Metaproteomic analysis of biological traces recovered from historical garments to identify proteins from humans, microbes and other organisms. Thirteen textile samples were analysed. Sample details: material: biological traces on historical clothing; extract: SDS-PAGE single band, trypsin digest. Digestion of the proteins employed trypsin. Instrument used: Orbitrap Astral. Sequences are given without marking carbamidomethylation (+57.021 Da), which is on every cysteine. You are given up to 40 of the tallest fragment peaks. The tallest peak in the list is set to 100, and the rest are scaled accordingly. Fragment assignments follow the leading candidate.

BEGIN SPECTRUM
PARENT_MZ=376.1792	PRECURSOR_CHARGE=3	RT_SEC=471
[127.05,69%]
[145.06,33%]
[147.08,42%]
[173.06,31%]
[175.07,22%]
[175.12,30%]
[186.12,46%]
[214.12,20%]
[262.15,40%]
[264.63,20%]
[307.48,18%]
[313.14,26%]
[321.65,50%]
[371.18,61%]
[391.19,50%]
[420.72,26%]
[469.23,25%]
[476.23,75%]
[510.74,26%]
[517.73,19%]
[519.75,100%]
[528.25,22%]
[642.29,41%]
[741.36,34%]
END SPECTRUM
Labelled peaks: a2 at 145.06, b2 at 173.06, y1 at 175.12, int. NV-CO at 186.12, int. NV at 214.12, y4^2+ at 264.63, y5-NH3^2+ at 313.14, y5^2+ at 321.65, y6^2+ at 371.18, y3 at 391.19, y7^2+ at 420.72, y8-NH3^2+ at 469.23, y4 at 528.25, y5 at 642.29, y6 at 741.36
Likeliest peptide: GDNVVNHSER
Confidence in the match: very high, 99%
Modifications: none; Calculated monoisotopic mass: 1125.5163 Da; Error: -0.5 ppm; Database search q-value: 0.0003; Observed mass: 1125.516 Da; Order not shown by the fragments: G1-D2, S8-E9